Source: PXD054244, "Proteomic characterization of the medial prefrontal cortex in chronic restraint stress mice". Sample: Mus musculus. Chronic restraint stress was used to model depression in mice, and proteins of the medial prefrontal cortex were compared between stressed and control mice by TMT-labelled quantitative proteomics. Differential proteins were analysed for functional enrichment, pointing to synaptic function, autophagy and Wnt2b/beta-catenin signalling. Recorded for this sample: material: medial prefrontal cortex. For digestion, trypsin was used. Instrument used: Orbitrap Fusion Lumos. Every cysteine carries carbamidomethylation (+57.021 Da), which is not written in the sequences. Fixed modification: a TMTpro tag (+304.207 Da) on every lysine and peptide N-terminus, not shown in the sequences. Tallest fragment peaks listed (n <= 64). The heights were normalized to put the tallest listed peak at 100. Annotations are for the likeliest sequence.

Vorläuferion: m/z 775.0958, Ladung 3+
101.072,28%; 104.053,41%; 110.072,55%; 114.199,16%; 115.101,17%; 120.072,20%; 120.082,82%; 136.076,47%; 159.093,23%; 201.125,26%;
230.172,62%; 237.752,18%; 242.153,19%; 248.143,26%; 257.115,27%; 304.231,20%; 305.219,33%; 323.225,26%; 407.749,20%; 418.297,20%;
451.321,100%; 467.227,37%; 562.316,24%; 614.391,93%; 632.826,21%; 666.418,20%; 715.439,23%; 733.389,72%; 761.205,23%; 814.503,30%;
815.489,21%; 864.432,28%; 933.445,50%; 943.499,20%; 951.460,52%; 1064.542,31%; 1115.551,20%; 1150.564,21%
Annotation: 101.072 is imm. Q; 104.053 is imm. M; 120.082 is imm. F; 136.076 is imm. Y; 201.125 is int(SI); 242.153 is int(IQ); 305.219 is whole tag; 407.749 is y4^2; 451.321 is y1; 562.316 is b3; 614.391 is y2; 733.389 is b5; 814.503 is y4; 864.432 is b6; 933.445 is b7-H2O; 951.460 is b7; 1064.542 is b8
Peptide call: EAGGNMSIQFLGTVYK
Chance of being right: 0.99
Other contenders: none
PTMs: only the fixed ones
Formula: C92[13C]14H169N21[15N]4O30S
Calculated mass: 2322.2539 Da
Precursor error: +5.0 ppm
Explained intensity: 59%
Bonds covered: 8 of 15
Protein match: Propionyl-CoA carboxylase alpha chain, mitochondrial (Pcca, Q91ZA3)
Location: 616-631
Observed mass: 2322.266 Da